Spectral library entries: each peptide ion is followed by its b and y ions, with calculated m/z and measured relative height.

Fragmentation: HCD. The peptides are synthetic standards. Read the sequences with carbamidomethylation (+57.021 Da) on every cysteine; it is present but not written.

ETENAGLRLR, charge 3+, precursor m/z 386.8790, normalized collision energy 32
175.119, 32 = y1
222.656, 2 = y3^2
231.098, 5 = b2
279.198, 6 = y4^2
288.203, 9 = y2
307.708, 33 = y5^2
343.227, 59 = y6^2
360.140, 25 = b3
400.248, 100 = y7^2
436.217, 3 = b8^2
444.304, 10 = y3
464.770, 99 = y8^2
474.183, 12 = b4
515.294, 29 = y9^2
614.410, 3 = y5
685.447, 2 = y6
799.490, 1 = y7

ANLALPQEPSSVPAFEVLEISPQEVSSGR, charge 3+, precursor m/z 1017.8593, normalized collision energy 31
175.119, 3 = y1
186.087, 9 = b2
232.140, 3 = y2
299.171, 31 = b3
319.172, 3 = y3
370.208, 36 = b4
406.204, 14 = y4
430.217, 8 = y8^2
473.733, 2 = y9^2
483.293, 31 = b5
505.273, 10 = y5
580.345, 1 = b6
634.315, 5 = y6
762.374, 4 = y7
837.446, 10 = b8
859.427, 83 = y8
946.459, 100 = y9
1059.543, 44 = y10
1108.563, 3 = b11
1188.585, 34 = y11
1207.632, 13 = b12
1285.143, 2 = y24^2
1301.670, 21 = y12
1375.722, 2 = b14
1400.738, 6 = y13
1529.781, 2 = y14
1651.833, 1 = b16
1676.849, 1 = y15
1844.939, 8 = y17

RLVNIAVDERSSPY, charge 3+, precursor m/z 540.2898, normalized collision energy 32
182.081, 20 = y1
242.156, 3 = b4^2
270.192, 3 = b2
279.134, 63 = y2
298.698, 7 = b5^2
334.216, 10 = b6^2
366.166, 2 = y3
369.261, 6 = b3
476.722, 2 = y8^2
483.304, 100 = b4
583.836, 8 = b10^2
596.388, 94 = b5
609.299, 8 = y5
627.352, 7 = b11^2
667.425, 53 = b6
670.868, 61 = b12^2
719.394, 1 = b13^2
738.342, 32 = y6
766.493, 3 = b7
853.369, 57 = y7
881.520, 9 = b8
952.437, 51 = y8
1023.474, 10 = y9

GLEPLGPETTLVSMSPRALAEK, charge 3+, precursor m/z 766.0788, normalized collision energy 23
171.113, 24 = b2
300.155, 13 = b3
397.208, 2 = b4
510.292, 7 = b5
567.314, 11 = b6
701.890, 2 = y13^2
752.414, 4 = y14^2
865.461, 39 = y16^2
871.500, 2 = y8
893.972, 52 = y17^2
894.457, 39 = b9
950.514, 9 = y18^2
999.040, 100 = y19^2
1063.562, 7 = y20^2

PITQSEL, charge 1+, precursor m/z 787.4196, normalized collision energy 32
211.144, 100 = b2
261.145, 5 = y2
312.192, 93 = b3
348.177, 25 = y3
440.250, 71 = b4
476.235, 16 = y4
527.282, 47 = b5
577.283, 26 = y5
656.325, 31 = b6

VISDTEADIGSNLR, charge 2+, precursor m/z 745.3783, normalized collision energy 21
175.119, 8 = y1
213.160, 78 = b2
288.203, 7 = y2
300.192, 16 = b3
402.246, 10 = y3
415.219, 15 = b4
489.278, 23 = y4
516.266, 18 = b5
538.273, 5 = y10^2
546.299, 100 = y5
639.302, 46 = y12^2
645.309, 24 = b6
659.383, 32 = y6
695.844, 14 = y13^2
716.346, 17 = b7
774.410, 46 = y7
831.373, 25 = b8
845.448, 59 = y8
944.457, 24 = b9
974.490, 31 = y9
1001.479, 6 = b10
1075.538, 19 = y10
1088.511, 2 = b11
1190.565, 15 = y11
1202.554, 2 = b12
1277.597, 99 = y12
1315.638, 2 = b13

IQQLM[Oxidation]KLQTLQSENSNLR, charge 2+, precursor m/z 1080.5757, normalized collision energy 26
175.119, 14 = y1
370.208, 57 = b3
483.293, 14 = b4
603.321, 29 = y5
630.328, 14 = b5
732.363, 14 = y6
758.423, 29 = b6
819.396, 71 = y7
839.433, 29 = y14^2
871.507, 71 = b7
895.975, 57 = y15^2
947.454, 86 = y8
960.004, 100 = y16^2
999.566, 86 = b8
1060.538, 57 = y9
1161.586, 100 = y10
1213.697, 14 = b10
1289.644, 100 = y11
1402.729, 57 = y12
1530.823, 14 = y13

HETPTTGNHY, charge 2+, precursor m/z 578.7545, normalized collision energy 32
267.109, 100 = b2
319.140, 29 = y2
368.156, 30 = b3
395.180, 2 = y7^2
433.183, 5 = y3
465.209, 5 = b4
488.218, 19 = b9^2
490.204, 8 = y4
566.257, 2 = b5
591.252, 15 = y5
667.305, 2 = b6
692.300, 8 = y6
724.326, 5 = b7
789.353, 45 = y7
838.369, 39 = b8
890.400, 46 = y8
975.428, 2 = b9
1019.443, 17 = y9

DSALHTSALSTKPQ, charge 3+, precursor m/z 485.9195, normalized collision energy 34
147.076, 8 = y1
203.066, 11 = b2
244.129, 100 = y2
274.103, 2 = b3
280.656, 3 = y5^2
337.198, 2 = y6^2
372.224, 14 = y3
473.272, 16 = y4
524.246, 7 = b5
535.285, 6 = y10^2
560.304, 50 = y5
591.828, 1 = y11^2
625.294, 7 = b6
627.346, 3 = y12^2
670.862, 1 = y13^2
673.388, 7 = y6
712.326, 7 = b7
744.425, 2 = y7
783.363, 16 = b8
831.457, 2 = y8
896.447, 3 = b9
932.505, 3 = y9

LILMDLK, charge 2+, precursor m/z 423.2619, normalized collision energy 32
147.113, 34 = y1
227.175, 34 = b2
260.197, 71 = y2
340.259, 2 = b3
375.224, 32 = y3
506.264, 27 = y4
619.348, 100 = y5
732.432, 22 = y6

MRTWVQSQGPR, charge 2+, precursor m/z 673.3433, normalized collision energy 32
175.119, 44 = y1
272.172, 13 = y2
288.149, 26 = b2
329.193, 11 = y3
389.197, 12 = b3
457.252, 13 = y4
544.284, 28 = y5
607.823, 11 = y10^2
672.342, 61 = y6
674.344, 26 = b5
771.411, 48 = y7
802.403, 27 = b6
889.435, 13 = b7
957.490, 41 = y8
1017.493, 23 = b8
1058.538, 100 = y9
1074.515, 37 = b9

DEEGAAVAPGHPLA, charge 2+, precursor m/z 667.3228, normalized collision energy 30
203.139, 6 = y2
245.077, 39 = b2
300.192, 14 = y3
374.119, 10 = b3
431.141, 16 = b4
437.251, 5 = y4
502.178, 14 = b5
545.288, 4 = y12^2
573.215, 21 = b6
591.325, 100 = y6
662.362, 83 = y7
672.284, 10 = b7
761.430, 40 = y8
832.468, 48 = y9
903.505, 12 = y10
960.526, 16 = y11
1089.569, 7 = y12

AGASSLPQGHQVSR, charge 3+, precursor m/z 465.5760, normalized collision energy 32
129.066, 20 = b2
175.119, 2 = y1
200.103, 8 = b3
262.151, 3 = y2
287.135, 2 = b4
313.672, 1 = y5^2
342.183, 2 = y6^2
361.219, 3 = y3
406.212, 5 = y7^2
454.738, 100 = y8^2
489.278, 6 = y4
511.281, 10 = y9^2
554.797, 5 = y10^2
598.313, 9 = y11^2
626.337, 6 = y5
633.831, 2 = y12^2
662.342, 2 = y13^2
683.358, 23 = y6
811.417, 9 = y7
908.470, 51 = y8
1021.554, 1 = y9